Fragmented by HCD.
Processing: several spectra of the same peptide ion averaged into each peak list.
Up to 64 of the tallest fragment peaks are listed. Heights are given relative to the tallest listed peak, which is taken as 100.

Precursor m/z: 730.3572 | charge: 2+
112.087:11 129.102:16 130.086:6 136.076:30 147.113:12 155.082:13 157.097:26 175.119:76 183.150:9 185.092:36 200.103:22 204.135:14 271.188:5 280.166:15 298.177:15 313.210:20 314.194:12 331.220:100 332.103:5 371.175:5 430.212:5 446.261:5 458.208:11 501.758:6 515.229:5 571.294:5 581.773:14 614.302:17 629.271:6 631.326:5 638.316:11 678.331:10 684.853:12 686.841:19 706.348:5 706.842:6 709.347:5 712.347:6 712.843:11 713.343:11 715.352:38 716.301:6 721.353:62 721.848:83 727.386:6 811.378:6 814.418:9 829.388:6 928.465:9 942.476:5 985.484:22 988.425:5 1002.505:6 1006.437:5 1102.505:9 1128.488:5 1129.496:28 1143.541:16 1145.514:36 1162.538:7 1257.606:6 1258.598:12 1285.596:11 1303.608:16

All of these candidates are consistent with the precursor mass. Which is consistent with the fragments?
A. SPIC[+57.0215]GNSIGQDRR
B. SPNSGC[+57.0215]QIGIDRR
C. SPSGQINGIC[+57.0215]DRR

SPIC[+57.0215]GNSIGQDRR, labeled A. Matching the b and y ions to the spectrum gives 18 for A, 8 for B and 8 for C.

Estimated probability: 99%
Matched peaks: 112.087: imm R-17, 157.097: a2, 175.119: y1, 185.092: b2, 280.166: b3-18, 298.177: b3, 313.210: y2-18, 314.194: y2-17, 331.220: y2, 332.103: int. C[+57.0215]GN, 371.175: int. PIC[+57.0215], 430.212: a4, 458.208: b4, 501.758: y9^2, 515.229: b5, 581.773: y10^2, 614.302: y5-17, 629.271: b6, 631.326: y5, 638.316: y11^2, 678.331: y12-17^2, 686.841: y12^2, 716.301: b7, 721.353: prec-18^2, 721.848: prec-17^2, 727.386: y6-17, 811.378: b8-18, 814.418: y7-17, 829.388: b8, 928.465: y8-17, 985.484: y9-17, 1002.505: y9, 1129.496: b11, 1145.514: y10-17, 1162.538: y10, 1257.606: y11-18, 1258.598: y11-17, 1285.596: b12